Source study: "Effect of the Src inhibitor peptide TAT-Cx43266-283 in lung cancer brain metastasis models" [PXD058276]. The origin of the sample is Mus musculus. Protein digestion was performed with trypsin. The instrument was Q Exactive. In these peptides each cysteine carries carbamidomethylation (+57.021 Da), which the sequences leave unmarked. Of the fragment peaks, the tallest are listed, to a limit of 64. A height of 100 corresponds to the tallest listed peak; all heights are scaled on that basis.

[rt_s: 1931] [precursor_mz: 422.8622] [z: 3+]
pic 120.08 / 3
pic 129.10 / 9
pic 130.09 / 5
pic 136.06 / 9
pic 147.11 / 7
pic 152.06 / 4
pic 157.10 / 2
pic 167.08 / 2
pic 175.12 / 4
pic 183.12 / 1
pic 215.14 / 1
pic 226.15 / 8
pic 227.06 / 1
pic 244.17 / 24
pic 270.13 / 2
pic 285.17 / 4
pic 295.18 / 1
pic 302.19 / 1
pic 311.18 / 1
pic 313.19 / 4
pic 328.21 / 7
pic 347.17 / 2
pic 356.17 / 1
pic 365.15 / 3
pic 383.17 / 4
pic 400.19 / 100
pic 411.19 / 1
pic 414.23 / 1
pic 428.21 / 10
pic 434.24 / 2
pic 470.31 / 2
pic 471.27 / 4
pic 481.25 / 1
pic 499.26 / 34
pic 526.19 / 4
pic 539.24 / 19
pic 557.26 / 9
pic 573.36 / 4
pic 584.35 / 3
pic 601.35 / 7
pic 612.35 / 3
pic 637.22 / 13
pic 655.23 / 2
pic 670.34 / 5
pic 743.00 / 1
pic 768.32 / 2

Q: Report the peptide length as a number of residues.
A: The peptide is 11 residues long.

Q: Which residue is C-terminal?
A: K (lysine).

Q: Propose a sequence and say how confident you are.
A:
1) RAGDVLEDS(+79.97)PK, probability 0.99

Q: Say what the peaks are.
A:
y1-H2O 129.10
y1-NH3 130.09
y1 147.11
y3-H3PO4++ 157.10
y2-H2O 226.15
y2 244.17
b3 285.17
y3-H3PO4 313.19
b4-NH3 383.17
b4 400.19
y4-H3PO4 428.21
a5 471.27
b5-H2O 481.25
b5 499.26
y4 526.19
y5-H3PO4 557.26
a6 584.35
b6 612.35
y5-H2O 637.22
y5 655.23
y6-H3PO4 670.34
y6 768.32

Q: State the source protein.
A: Hepatoma-derived growth factor (Hdgf, P51859), residues 157 to 167.

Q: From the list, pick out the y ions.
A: y1, y2, y4, y5 and y6.